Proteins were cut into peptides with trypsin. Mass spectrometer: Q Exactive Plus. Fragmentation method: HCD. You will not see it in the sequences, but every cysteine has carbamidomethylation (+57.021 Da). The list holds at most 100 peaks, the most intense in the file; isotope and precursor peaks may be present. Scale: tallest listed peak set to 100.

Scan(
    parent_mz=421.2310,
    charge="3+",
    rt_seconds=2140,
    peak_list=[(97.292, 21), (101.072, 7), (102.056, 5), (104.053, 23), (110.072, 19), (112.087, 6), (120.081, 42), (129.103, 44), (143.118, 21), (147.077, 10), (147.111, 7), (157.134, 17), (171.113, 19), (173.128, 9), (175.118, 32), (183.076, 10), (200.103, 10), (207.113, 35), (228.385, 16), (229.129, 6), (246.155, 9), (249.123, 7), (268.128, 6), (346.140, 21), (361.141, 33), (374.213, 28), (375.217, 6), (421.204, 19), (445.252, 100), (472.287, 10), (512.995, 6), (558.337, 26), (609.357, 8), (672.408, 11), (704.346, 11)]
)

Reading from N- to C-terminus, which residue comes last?
Arginine, symbol R.

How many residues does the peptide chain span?
Its length is 11 residues.

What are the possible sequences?
#1 MKMAELLAQAR, probability 98%

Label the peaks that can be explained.
mz,ion
101.072,Q immonium
102.056,E immonium
104.053,M immonium
112.087,R-NH3 immonium
175.118,y1
229.129,y2-NH3
246.155,y2
374.213,y3
375.217,y3 13C
445.252,y4
558.337,y5
704.346,b6

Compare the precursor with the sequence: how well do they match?
Against the calculated m/z of 421.2300, the error is +2.3 ppm.

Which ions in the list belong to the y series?
y1, y2, y3, y4 and y5.

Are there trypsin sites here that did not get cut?
After K2; 1 in total.

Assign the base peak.
m/z 445.252 is y4: the last 4 residues (AQAR), charge 1+.